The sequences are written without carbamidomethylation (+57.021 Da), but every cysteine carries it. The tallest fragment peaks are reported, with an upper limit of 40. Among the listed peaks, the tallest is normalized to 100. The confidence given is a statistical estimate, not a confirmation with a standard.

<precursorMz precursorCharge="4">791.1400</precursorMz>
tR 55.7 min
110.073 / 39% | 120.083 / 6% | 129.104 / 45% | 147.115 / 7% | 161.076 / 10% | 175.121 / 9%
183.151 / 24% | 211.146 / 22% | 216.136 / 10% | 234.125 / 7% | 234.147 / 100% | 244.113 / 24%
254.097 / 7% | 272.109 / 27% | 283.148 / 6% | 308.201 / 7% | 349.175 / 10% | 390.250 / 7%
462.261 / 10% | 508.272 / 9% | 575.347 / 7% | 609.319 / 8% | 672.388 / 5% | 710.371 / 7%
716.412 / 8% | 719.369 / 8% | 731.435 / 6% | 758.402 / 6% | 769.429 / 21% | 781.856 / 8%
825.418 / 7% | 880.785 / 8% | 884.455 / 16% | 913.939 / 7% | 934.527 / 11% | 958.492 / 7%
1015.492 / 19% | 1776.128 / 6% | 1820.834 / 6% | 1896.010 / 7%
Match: CKPPLSSPILELHSEDTLQ(deam)MDGHILDSK
Chance of being right: 0.50
Could also be: CKPPLSSPILELHSEDTLQMDGHILDSK at M+1 (0.35)
A deamidated peptide is hard to tell from a heavier isotope of the unmodified one.
Measured neutral mass: 3160.531 Da
Interpreted peaks (first sequence): 147.12 y1 +K, 234.15 y2 +S, 349.18 y3 +D, 462.26 y4 +L, 575.35 y5 +I, 769.43 y7 +GH, 884.46 y8 +D, 1015.49 y9 +M, 958.49 y26³⁺, 129.10 y1-H2O, 216.14 y2-H2O, 272.11 b2-NH3, 183.15 internal PL-CO, 211.15 internal PL, 308.20 internal PPL, 110.07 imm(H)

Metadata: Organism of origin: Homo sapiens. The sample was digested using trypsin. Fragmentation was carried out by HCD.